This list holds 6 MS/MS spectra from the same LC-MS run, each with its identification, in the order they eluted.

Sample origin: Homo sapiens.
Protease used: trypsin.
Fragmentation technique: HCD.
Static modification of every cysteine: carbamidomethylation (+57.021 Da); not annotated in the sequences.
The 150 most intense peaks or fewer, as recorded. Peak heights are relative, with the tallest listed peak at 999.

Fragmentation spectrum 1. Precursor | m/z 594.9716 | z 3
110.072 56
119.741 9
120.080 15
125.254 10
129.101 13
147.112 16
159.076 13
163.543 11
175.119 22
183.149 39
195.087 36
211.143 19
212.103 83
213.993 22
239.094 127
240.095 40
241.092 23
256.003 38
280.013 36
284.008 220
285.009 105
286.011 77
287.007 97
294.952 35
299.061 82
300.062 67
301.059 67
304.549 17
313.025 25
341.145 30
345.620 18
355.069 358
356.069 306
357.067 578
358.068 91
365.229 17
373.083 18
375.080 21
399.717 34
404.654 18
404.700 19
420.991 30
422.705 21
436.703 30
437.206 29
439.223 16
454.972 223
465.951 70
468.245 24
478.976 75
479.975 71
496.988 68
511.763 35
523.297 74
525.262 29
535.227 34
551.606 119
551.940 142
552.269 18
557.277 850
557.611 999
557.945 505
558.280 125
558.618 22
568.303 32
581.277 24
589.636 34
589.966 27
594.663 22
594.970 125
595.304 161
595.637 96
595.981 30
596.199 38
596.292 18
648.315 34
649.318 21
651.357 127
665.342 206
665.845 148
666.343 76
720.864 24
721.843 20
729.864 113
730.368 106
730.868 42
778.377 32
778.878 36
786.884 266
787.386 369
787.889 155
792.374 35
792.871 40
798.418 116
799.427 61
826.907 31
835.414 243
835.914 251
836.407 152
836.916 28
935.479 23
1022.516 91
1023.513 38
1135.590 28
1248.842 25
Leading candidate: IPNEGHISHFQGKYR, high, 99%
Modified residues: none; Elemental formula: C80H119N25O22; Precursor error: -1.8 ppm
Matched peaks:
immonium H 110.072
immonium F 120.080
y1 175.119
a2 183.149
b2 211.143
internal PNE 341.145
y6++ 399.717
y7++ 468.245
y8++ 511.763
y4 523.297
internal PNEGH 535.227
y14+++ 557.277
y14+++ M+1 557.611
y14+++ M+2 557.945
y14+++ M+3 558.280
y9++ 568.303
precursor+++ 594.970
precursor+++ M+1 595.304
precursor+++ M+2 595.637
b6 648.315
b6 M+1 649.318
y5 651.357
y11++ 665.342
y11++ M+1 665.845
y11++ M+2 666.343
y12-H2O++ 720.864
y12++ 729.864
y12++ M+1 730.368
y12++ M+2 730.868
y13-NH3++ 778.377
y13-NH3++ M+1 778.878
y13++ 786.884
y13++ M+1 787.386
y13++ M+2 787.889
y6 798.418
y6 M+1 799.427
y14-NH3++ 826.907
y14++ 835.414
y14++ M+1 835.914
y7 935.479
y8 1022.516
y8 M+1 1023.513
y9 1135.590

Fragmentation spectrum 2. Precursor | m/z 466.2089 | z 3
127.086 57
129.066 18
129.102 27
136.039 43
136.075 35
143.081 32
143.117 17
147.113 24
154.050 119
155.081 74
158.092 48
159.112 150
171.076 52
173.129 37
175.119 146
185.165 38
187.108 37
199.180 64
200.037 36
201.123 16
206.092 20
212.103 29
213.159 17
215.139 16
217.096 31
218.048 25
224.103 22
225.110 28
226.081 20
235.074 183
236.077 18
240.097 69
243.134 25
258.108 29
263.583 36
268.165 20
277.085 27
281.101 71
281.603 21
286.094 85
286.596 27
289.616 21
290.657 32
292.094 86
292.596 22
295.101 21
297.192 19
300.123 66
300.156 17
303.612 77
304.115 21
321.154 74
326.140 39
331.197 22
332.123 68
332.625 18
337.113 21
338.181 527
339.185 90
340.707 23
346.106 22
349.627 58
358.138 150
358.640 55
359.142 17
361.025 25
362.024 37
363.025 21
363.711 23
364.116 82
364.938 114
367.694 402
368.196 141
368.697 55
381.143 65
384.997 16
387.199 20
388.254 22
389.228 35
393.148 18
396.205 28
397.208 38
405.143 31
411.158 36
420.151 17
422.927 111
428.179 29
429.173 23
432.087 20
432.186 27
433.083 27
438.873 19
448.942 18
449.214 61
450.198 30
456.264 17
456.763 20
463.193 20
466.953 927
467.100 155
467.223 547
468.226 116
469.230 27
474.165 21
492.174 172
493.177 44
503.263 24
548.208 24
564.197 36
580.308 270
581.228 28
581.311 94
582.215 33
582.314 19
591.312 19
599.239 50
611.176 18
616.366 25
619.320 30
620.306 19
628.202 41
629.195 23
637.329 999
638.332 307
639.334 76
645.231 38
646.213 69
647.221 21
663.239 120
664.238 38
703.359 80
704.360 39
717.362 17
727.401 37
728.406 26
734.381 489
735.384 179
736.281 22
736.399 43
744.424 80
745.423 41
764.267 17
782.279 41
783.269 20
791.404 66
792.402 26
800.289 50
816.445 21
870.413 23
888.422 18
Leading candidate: SM[Oxidation]EQNGPGLEYR, high, 99%
Modified residues: oxidation on M2; Elemental formula: C57H89N17O22S; Precursor error: -2.9 ppm
Matched peaks:
internal GP-CO 127.086
immonium Y 136.075
internal GP 155.081
y1-NH3 158.092
b2-CH4SO 171.076
y1 175.119
internal GPG 212.103
internal LE-CO 215.139
y3-H2O++ 225.110
b2 235.074
b2 M+1 236.077
internal EQ-H2O 240.097
internal LE 243.134
internal EQ 258.108
internal PGL 268.165
internal M[Oxidation]E 277.085
y4++ 290.657
internal GLE 300.156
y2-NH3 321.154
y2 338.181
y2 M+1 339.185
b3-H2O 346.106
b3 364.116
y6++ 367.694
y6++ M+1 368.196
y6++ M+2 368.697
y7-H2O++ 387.199
y7++ 396.205
internal PGLE 397.208
internal M[Oxidation]EQ 405.143
b4-CH4SO 428.179
internal EQNG 429.173
y3-H2O 449.214
y3-NH3 450.198
b4-H2O 474.165
b4 492.174
b4 M+1 493.177
y4 580.308
y4 M+1 581.311
y4 M+2 582.314
b6-CH4SO 599.239
y5-H2O 619.320
y5-NH3 620.306
y5 637.329
y5 M+1 638.332
y5 M+2 639.334
b6-H2O 645.231
b6-NH3 646.213
b6-NH3 M+1 647.221
b6 663.239
b6 M+1 664.238
y6 734.381
y6 M+1 735.384
y7 791.404
y7 M+1 792.402
b8-NH3 800.289
y8-NH3 888.422

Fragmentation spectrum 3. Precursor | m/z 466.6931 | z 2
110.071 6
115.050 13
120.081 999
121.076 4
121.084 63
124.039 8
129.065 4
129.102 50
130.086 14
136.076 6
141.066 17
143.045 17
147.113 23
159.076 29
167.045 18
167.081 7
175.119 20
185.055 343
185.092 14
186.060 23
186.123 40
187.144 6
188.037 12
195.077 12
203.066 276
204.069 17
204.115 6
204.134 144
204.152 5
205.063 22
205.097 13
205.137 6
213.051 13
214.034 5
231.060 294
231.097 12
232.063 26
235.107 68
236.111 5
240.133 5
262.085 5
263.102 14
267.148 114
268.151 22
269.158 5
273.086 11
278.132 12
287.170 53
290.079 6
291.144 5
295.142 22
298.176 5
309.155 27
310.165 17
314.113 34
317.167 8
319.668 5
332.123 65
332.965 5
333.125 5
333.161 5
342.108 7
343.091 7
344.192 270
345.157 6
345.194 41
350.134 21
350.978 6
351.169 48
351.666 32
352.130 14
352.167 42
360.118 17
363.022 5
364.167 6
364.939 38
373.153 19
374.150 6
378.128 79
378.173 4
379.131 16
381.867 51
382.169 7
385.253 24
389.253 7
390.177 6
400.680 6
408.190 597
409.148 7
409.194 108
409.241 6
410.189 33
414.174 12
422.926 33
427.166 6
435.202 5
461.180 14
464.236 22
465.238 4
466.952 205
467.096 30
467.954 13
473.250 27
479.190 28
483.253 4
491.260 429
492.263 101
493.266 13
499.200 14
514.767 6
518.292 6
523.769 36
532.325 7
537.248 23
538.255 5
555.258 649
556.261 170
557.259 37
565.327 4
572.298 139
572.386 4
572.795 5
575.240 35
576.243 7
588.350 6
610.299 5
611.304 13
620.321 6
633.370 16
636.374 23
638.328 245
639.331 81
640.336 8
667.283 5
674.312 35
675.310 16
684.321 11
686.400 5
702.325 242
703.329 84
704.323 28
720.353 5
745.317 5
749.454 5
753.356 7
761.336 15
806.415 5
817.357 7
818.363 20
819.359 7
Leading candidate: DDFFGM[Oxidation]GK, high, 99%
Modified residues: oxidation on M6; Elemental formula: C41H57N9O14S; Precursor error: -3.1 ppm
Matched peaks:
immonium F 120.081
immonium F M+1 121.084
y1-H2O 129.102
y1-NH3 130.086
y1 147.113
y2-H2O 186.123
a2 203.066
a2 M+1 204.069
y2 204.134
internal GM[Oxidation] 205.063
internal FG 205.097
b2-H2O 213.051
b2 231.060
b2 M+1 232.063
internal DF-CO 235.107
internal DF-CO M+1 236.111
internal GM[Oxidation]G 262.085
internal DF 263.102
internal FF-CO 267.148
internal FF-CO M+1 268.151
y5++ 278.132
y3-CH4SO 287.170
internal FF 295.142
y6-CH4SO++ 319.668
y4-CH4SO 344.192
y4-CH4SO M+1 345.194
a3 350.134
y3 351.169
y6++ 351.666
internal FGM[Oxidation] 352.130
internal FFG 352.167
b3-H2O 360.118
b3 378.128
b3 M+1 379.131
y4-H2O 390.177
y4 408.190
y4 M+1 409.194
y5-CH4SO 491.260
y5-CH4SO M+1 492.263
y5-CH4SO M+2 493.266
internal FFGM[Oxidation] 499.200
y5 555.258
y5 M+1 556.261
y5 M+2 557.259
y6-CH4SO 638.328
y6-CH4SO M+1 639.331
y6-CH4SO M+2 640.336
y6 702.325
y6 M+1 703.329
y7-CH4SO 753.356
y7 817.357

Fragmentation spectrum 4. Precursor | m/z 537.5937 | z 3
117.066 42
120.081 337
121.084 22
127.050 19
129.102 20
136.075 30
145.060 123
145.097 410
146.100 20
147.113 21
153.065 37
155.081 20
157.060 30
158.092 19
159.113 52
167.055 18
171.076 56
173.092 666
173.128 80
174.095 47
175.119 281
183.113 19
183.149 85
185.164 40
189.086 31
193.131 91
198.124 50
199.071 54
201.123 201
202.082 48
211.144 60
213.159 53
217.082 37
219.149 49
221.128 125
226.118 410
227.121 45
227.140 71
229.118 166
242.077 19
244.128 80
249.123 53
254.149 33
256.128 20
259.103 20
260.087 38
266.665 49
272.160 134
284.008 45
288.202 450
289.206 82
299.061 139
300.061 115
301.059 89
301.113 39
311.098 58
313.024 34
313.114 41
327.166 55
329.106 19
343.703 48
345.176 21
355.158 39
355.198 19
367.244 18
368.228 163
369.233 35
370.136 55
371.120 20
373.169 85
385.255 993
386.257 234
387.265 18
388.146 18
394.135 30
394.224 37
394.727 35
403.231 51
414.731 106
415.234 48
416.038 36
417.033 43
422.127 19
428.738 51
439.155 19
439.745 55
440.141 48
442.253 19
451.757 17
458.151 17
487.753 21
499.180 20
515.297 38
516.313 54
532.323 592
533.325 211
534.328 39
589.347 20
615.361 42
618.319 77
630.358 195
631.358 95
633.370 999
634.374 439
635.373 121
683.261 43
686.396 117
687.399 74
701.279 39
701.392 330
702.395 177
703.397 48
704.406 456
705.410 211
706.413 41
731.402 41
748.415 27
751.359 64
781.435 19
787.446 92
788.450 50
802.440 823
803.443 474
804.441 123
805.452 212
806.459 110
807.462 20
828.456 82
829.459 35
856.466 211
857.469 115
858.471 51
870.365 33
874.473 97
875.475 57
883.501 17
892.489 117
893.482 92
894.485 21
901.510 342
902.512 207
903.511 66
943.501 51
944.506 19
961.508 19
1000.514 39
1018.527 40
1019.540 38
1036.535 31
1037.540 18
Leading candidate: GSVESN[Deamidated]GSSTATFPLR, high, 98%
Modified residues: deamidation on N6; Elemental formula: C67H107N19O27; Precursor error: +0.6 ppm
Matched peaks:
a2 117.066
immonium F 120.081
immonium F M+1 121.084
b2-H2O 127.050
b2 145.060
y1-NH3 158.092
internal ST-H2O 171.076
y1 175.119
internal PL-CO 183.149
internal ST 189.086
y3++ 193.131
internal ES-H2O 199.071
internal VE-CO 201.123
internal PL 211.144
internal ES 217.082
internal TF-CO 221.128
b3-H2O 226.118
b3-H2O M+1 227.121
internal VE 229.118
internal SN[Deamidated]G-H2O 242.077
b3 244.128
internal TF 249.123
internal SN[Deamidated]G 260.087
y4++ 266.665
y2 288.202
y2 M+1 289.206
y6-H2O++ 343.703
a4 345.176
b4-H2O 355.158
y3-H2O 367.244
y3-NH3 368.228
y3-NH3 M+1 369.233
b4 373.169
y3 385.255
y3 M+1 386.257
y7-H2O++ 394.224
y7-H2O++ M+1 394.727
y7++ 403.231
y4-NH3 515.297
y4 532.323
y4 M+1 533.325
y4 M+2 534.328
y5-H2O 615.361
y5 633.370
y5 M+1 634.374
y5 M+2 635.373
y6-H2O 686.396
y6-H2O M+1 687.399
y6 704.406
y6 M+1 705.410
y6 M+2 706.413
y7-H2O 787.446
y7-H2O M+1 788.450
y7 805.452
y7 M+1 806.459
y7 M+2 807.462
y8-H2O 874.473
y8-H2O M+1 875.475
y8 892.489
y9-H2O 961.508
y10-H2O 1018.527
y10 1036.535
y10 M+1 1037.540
Likely also present: TAVTANLDIR/2 at m/z 537.30, with b2 173.092, b3 272.160, y4 516.313, y5 630.358, y6 701.392, y7 802.440, y8 901.510

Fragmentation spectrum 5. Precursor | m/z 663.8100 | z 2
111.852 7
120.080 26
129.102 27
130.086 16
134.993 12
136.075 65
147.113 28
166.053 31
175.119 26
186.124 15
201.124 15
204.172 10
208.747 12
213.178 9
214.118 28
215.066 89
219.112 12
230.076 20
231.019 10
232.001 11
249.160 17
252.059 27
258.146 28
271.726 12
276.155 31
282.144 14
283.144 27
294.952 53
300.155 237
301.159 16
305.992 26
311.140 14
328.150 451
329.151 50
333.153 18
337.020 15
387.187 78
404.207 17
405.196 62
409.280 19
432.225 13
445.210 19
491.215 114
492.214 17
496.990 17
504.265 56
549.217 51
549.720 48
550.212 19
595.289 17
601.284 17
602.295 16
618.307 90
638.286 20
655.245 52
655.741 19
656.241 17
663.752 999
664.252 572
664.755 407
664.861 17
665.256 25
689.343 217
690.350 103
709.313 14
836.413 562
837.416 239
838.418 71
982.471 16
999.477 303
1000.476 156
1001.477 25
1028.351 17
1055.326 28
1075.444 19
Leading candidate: [Acetyl]-GDLYFANVEEK, high, 99%
Modified residues: acetylation on the N-terminus; Elemental formula: C60H87N13O21; Precursor error: -6.4 ppm
Matched peaks:
immonium F 120.080
y1-H2O 129.102
y1-NH3 130.086
immonium Y 136.075
y1 147.113
internal NV-CO 186.124
internal NV 214.118
b2 215.066
internal FA 219.112
y2-H2O 258.146
y2 276.155
internal YF-CO 283.144
a3 300.155
a3 M+1 301.159
internal YF 311.140
b3 328.150
b3 M+1 329.151
internal FAN 333.153
y3-H2O 387.187
y3 405.196
internal FANV 432.225
b4 491.215
b4 M+1 492.214
y4 504.265
y5-NH3 601.284
y5 618.307
b5 638.286
y6 689.343
y6 M+1 690.350
b6 709.313
y7 836.413
y7 M+1 837.416
y7 M+2 838.418
y8 999.477
y8 M+1 1000.476
y8 M+2 1001.477

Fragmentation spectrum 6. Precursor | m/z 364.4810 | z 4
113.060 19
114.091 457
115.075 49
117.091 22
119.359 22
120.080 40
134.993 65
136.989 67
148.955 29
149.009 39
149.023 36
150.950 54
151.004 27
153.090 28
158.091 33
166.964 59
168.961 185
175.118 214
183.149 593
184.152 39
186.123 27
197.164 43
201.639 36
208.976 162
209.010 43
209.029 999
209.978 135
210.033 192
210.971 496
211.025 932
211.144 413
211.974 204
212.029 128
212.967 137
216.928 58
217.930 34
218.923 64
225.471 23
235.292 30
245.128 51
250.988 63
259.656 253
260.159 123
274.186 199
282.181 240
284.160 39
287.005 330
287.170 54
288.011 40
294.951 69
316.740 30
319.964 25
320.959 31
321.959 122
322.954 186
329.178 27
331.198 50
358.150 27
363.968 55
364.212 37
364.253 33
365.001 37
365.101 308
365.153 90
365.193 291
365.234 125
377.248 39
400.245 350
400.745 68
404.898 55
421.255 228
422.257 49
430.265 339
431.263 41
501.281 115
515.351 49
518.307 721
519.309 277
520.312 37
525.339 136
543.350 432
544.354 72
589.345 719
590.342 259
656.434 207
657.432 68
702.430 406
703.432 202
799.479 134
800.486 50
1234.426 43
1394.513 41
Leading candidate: KTTVILPLAPFVR, high, 99%
Modified residues: none; Elemental formula: C70H119N17O16; Precursor error: -4.9 ppm
Matched peaks:
immonium F 120.080
y1-NH3 158.091
y1 175.118
internal LP-CO 183.149
internal LP-CO M+1 184.152
internal LP 211.144
internal PF 245.128
y4++ 259.656
y4++ M+1 260.159
y2 274.186
internal PLA 282.181
b3 331.198
b7++ 377.248
y7++ 400.245
y7++ M+1 400.745
y3 421.255
y3 M+1 422.257
b4 430.265
y4-NH3 501.281
a5 515.351
y4 518.307
y4 M+1 519.309
y4 M+2 520.312
b5-H2O 525.339
b5 543.350
b5 M+1 544.354
y5 589.345
b6 656.434
b6 M+1 657.432
y6 702.430
y6 M+1 703.432
y7 799.479
y7 M+1 800.486